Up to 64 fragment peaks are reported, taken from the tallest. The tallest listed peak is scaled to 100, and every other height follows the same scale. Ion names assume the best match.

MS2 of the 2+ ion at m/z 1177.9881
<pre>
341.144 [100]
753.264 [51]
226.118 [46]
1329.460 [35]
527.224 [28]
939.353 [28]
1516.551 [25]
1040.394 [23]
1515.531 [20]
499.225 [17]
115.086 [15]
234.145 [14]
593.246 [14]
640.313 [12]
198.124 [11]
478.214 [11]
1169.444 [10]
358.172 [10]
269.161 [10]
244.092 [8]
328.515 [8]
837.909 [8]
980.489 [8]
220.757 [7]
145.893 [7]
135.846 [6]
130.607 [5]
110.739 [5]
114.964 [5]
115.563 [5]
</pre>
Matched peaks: 234.145 -> y2, 478.214 -> y4, 593.246 -> y5, 753.264 -> y6, 939.353 -> y7, 1040.394 -> y8, 1169.444 -> y9, 1329.460 -> y10, 1515.531 -> y11, 341.144 -> internal-PQD, 527.224 -> internal-PQDW
What it could be: {"SLPQDWLWC[Carbamidomethyl]ETWC[Carbamidomethyl]DDESK": 0.99}
Molecular formula: C103H143N25O35S2
Theoretical neutral mass: 2353.9620 Da
Mass error: -0.1 ppm
Explained intensity: 60%
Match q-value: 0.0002

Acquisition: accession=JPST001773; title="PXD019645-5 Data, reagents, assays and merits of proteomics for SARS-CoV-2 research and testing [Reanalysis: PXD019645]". Proteolytic enzyme: trypsin. The spectra were recorded on Orbitrap Fusion Lumos.